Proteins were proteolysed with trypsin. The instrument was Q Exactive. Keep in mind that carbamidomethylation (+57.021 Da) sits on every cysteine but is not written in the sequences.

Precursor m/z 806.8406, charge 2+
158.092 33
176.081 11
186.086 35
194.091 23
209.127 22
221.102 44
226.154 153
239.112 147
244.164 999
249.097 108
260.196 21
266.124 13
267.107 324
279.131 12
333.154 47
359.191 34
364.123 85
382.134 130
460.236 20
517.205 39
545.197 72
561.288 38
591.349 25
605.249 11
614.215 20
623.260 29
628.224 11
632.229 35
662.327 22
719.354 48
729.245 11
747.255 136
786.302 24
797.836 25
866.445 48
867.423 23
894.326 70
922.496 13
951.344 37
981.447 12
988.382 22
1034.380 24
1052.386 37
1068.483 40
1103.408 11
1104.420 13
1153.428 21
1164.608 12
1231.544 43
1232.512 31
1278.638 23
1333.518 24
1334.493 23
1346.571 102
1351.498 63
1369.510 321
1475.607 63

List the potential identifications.
HEDYSDFGTTTDPK (0.99)

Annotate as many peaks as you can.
{"244.164": "y2", "267.107": "b2", "1369.510": "b12", "226.154": "y2-H2O", "239.112": "a2", "747.255": "b6", "382.134": "b3", "249.097": "b2-H2O", "1346.571": "y12", "364.123": "b3-H2O", "545.197": "b4", "894.326": "b7", "1351.498": "b12-H2O", "1475.607": "y13", "719.354": "y7", "1231.544": "y11", "1068.483": "y10", "517.205": "a4", "561.288": "y5", "951.344": "b8", "1052.386": "b9", "632.229": "b5", "359.191": "y3", "797.836": "precursor-H2O++", "1034.380": "b9-H2O", "662.327": "y6", "1153.428": "b10", "614.215": "b5-H2O", "460.236": "y4", "981.447": "y9", "729.245": "b6-H2O"}

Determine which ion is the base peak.
At m/z 244.164 the ion is y2, which denotes the last 2 residues (PK), charge 1+.

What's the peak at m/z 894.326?
m/z 894.326, ion b7, the first 7 residues (HEDYSDF), charge 1+.